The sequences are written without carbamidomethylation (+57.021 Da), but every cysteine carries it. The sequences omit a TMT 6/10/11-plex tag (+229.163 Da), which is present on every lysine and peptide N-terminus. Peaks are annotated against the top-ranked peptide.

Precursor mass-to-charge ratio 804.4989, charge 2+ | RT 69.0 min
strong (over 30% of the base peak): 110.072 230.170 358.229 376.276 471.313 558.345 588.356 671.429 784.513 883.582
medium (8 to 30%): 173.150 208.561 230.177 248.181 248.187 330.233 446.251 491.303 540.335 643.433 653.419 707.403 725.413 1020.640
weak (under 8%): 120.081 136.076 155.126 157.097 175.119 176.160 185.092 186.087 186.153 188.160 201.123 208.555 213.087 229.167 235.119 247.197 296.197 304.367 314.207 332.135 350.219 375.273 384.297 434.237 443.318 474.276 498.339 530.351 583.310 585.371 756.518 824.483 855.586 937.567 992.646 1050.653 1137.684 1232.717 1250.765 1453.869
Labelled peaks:
immonium H	110.072
int PD-CO	185.092
int LS	201.123
int PD	213.087
tag ion	230.170
int HP	235.119
int LSI-H2O	296.197
int LSI	314.207
a1	330.233
int LVH	350.219
b1	358.229
y1	376.276
a2	443.318
b2	471.313
y2-NH3	474.276
y2	491.303
a3	530.351
b3-H2O	540.335
b3	558.345
y3	588.356
a4	643.433
b4-H2O	653.419
b4	671.429
y4-H2O	707.403
y4	725.413
a5	756.518
b5	784.513
y5	824.483
a6	855.586
b6	883.582
y6	937.567
a7	992.646
b7	1020.640
y7	1050.653
y8	1137.684
b9	1232.717
y9	1250.765
Best candidate: QLSILVHPDK
Reliability: 0.99
Modified residues: only the fixed ones
Chemical formula: C68[13C]8H128N16[15N]2O19
Theoretical neutral mass: 1606.9812 Da
Precursor error: +1.3 ppm
Explained intensity: 81%
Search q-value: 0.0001
Precursor neutral mass: 1606.983 Da

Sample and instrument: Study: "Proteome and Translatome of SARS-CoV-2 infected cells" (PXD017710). The sample was sourced from Homo sapiens. The proteins underwent trypsin digestion. Spectra from Q Exactive HF, fragmentation method HCD.